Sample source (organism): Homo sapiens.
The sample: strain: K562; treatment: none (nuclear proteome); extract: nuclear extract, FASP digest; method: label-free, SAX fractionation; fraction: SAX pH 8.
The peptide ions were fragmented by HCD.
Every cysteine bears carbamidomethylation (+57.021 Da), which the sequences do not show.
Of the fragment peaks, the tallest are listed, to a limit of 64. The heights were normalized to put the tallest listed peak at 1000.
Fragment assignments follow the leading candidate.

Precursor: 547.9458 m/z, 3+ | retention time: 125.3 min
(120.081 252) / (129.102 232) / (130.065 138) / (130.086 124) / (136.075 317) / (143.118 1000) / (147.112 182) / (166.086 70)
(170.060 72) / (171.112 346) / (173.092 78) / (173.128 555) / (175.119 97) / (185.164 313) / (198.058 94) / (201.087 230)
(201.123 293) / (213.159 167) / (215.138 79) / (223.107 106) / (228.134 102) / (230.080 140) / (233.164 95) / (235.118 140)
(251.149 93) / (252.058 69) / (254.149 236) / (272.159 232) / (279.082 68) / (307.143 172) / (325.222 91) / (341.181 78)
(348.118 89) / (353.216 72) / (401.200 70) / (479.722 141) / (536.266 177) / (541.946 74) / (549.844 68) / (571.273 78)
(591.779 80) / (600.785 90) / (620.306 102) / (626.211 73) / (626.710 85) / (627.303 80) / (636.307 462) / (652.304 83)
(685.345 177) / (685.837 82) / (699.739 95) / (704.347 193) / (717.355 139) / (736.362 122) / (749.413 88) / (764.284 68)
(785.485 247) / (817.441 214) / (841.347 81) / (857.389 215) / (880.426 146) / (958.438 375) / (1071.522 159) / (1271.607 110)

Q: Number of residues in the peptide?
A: 15 residues long.

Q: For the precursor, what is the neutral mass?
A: M = (m/z − 1.00728) × 3 = 1640.816 Da.

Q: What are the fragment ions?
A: [(129.102, "y1-H2O"), (130.086, "y1-NH3"), (143.118, "a2"), (147.112, "y1"), (171.112, "b2"), (173.092, "AE-CO internal"), (173.128, "TV-CO internal"), (201.087, "AE internal"), (201.123, "TV internal"), (215.138, "IT internal"), (254.149, "b3-H2O"), (272.159, "b3"), (307.143, "y2"), (353.216, "b4-H2O"), (401.200, "TVAE internal"), (479.722, "y8++"), (536.266, "y9++"), (541.946, "prec-H2O+++"), (591.779, "y10-H2O++"), (600.785, "y10++"), (627.303, "y11-H2O++"), (636.307, "y11++"), (685.345, "y5"), (685.837, "y12++"), (736.362, "y13++"), (857.389, "y7"), (958.438, "y8"), (1071.522, "y9"), (1271.607, "y11")]

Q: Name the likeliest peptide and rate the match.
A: GITVAELTGDHQLCK
Confidence in the match: very high
Other contenders: none